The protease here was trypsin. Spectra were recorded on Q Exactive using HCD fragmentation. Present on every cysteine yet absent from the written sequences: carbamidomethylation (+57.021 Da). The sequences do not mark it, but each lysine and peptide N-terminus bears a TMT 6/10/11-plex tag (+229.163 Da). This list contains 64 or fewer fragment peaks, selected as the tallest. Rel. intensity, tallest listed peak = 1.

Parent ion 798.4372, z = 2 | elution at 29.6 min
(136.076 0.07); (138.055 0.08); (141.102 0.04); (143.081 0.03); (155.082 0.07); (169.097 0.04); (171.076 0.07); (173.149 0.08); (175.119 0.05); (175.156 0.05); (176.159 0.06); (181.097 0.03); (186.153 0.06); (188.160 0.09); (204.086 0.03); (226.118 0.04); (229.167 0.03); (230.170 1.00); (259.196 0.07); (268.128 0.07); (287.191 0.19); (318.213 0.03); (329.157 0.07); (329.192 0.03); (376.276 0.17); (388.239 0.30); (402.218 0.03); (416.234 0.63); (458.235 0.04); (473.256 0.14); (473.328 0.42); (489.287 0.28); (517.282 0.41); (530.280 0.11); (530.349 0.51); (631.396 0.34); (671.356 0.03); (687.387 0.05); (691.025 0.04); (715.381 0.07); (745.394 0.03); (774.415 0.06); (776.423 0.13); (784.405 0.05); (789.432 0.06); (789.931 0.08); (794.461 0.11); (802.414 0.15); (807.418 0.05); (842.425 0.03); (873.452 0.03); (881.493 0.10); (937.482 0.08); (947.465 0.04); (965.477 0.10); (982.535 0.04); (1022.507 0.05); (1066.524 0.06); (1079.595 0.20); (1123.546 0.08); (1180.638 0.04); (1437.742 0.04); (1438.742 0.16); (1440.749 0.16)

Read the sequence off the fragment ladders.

The uncharged mass of the precursor at m/z 798.4372 (2+) is 1594.860 Da.

y series read C-terminus first; origin at water plus a proton (19.018):
y1 376.276: +357.258 = K(+229.16)
y2 473.328: +97.052 = P
y3 530.349: +57.021 = G
y4 631.396: +101.047 = T
y5 794.461: +163.065 = Y
y6 881.493: +87.032 = S
y7 982.535: +101.042 = T
y8 1079.595: +97.060 = P
y9 1180.638: +101.043 = T
Gap between the last y ion and the whole peptide (MH+): 415.23 = a gap that may be W, or A + D, or E + G, after taking off the terminal +229.16 (this step gives no order)

b series | from N-terminus | start H+ (1.007):
b1 287.191: +286.184 = G with the terminal +229.16
b2 416.234: +129.043 = E
b3 517.282: +101.048 = T
b5 715.381: +198.099 = a gap that may be P + T (this step gives no order)
b6 802.414: +87.033 = S
b7 965.477: +163.063 = Y
b8 1066.524: +101.047 = T
b9 1123.546: +57.022 = G
Final b -> MH+ less water: 454.31 = a gap that may be K(+229.16) + P (this step gives no order)

The matching peptide is GETPTSYTGPK; 1594.861 Da is its calculated mass.

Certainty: 0.99
Peak annotations: [(136.076, "Y immonium"), (155.082, "internal GP"), (230.170, "intact tag"), (259.196, "a1"), (287.191, "b1"), (376.276, "y1"), (388.239, "a2"), (416.234, "b2"), (473.328, "y2"), (489.287, "a3"), (517.282, "b3"), (530.349, "y3"), (631.396, "y4"), (687.387, "a5"), (715.381, "b5"), (774.415, "a6"), (784.405, "b6-18"), (789.432, "p-18(2+)"), (789.931, "p-17(2+)"), (794.461, "y5"), (802.414, "b6"), (881.493, "y6"), (937.482, "a7"), (947.465, "b7-18"), (965.477, "b7"), (982.535, "y7"), (1066.524, "b8"), (1079.595, "y8"), (1123.546, "b9"), (1180.638, "y9")]